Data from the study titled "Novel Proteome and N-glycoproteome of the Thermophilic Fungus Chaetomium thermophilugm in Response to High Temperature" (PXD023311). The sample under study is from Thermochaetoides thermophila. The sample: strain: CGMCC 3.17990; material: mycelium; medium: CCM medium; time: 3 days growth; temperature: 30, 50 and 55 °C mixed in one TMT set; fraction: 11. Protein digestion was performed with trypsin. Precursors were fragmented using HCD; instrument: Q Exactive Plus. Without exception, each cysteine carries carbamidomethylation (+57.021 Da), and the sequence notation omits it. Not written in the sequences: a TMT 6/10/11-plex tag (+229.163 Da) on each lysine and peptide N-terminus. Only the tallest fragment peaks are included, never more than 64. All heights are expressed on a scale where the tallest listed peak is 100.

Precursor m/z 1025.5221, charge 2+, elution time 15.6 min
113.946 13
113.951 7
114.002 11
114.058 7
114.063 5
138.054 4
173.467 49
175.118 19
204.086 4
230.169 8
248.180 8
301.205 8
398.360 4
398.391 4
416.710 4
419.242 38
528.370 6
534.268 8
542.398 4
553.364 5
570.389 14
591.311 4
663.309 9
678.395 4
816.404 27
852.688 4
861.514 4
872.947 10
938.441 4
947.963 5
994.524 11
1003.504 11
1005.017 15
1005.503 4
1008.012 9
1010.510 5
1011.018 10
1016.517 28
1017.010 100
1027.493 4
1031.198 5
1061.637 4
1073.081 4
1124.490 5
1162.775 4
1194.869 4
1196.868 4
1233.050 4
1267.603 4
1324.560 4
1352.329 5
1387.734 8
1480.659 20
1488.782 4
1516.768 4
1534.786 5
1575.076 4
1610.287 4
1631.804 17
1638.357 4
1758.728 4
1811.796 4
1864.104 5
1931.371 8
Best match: AIRPSATSSSAEEDLMR
Probability: 99%
Chemical formula: C81[13C]4H145N24[15N]O31S
Explained intensity: 53%
Organism: Chaetomium thermophilum
Residues whose order the peaks leave open: I2-R3, P4-T7, S8-E12
Peaks accounted for:
113.946 13 ?
113.951 7 ?
114.002 11 ?
114.058 7 ?
114.063 5 ?
138.054 4 ?
173.467 49 ?
175.118 19 y1
204.086 4 ?
230.169 8 intact tag
248.180 8 ?
301.205 8 b1
398.360 4 ?
398.391 4 ?
416.710 4 ?
419.242 38 y3
528.370 6 ?
534.268 8 y4
542.398 4 a3
553.364 5 b3-17
570.389 14 b3
591.311 4 ?
663.309 9 y5
678.395 4 ?
816.404 27 b14^2
852.688 4 ?
861.514 4 ?
872.947 10 b15^2
938.441 4 ?
947.963 5 ?
994.524 11 ?
1003.504 11 ?
1005.017 15 ?
1005.503 4 ?
1008.012 9 ?
1010.510 5 ?
1011.018 10 ?
1016.517 28 p-18^2
1017.010 100 p-17^2
1027.493 4 ?
1031.198 5 ?
1061.637 4 ?
1073.081 4 ?
1124.490 5 y10
1162.775 4 ?
1194.869 4 ?
1196.868 4 ?
1233.050 4 ?
1267.603 4 ?
1324.560 4 ?
1352.329 5 ?
1387.734 8 b12
1480.659 20 y14
1488.782 4 a13
1516.768 4 b13
1534.786 5 ?
1575.076 4 ?
1610.287 4 ?
1631.804 17 b14
1638.357 4 ?
1758.728 4 ?
1811.796 4 ?
1864.104 5 ?
1931.371 8 ?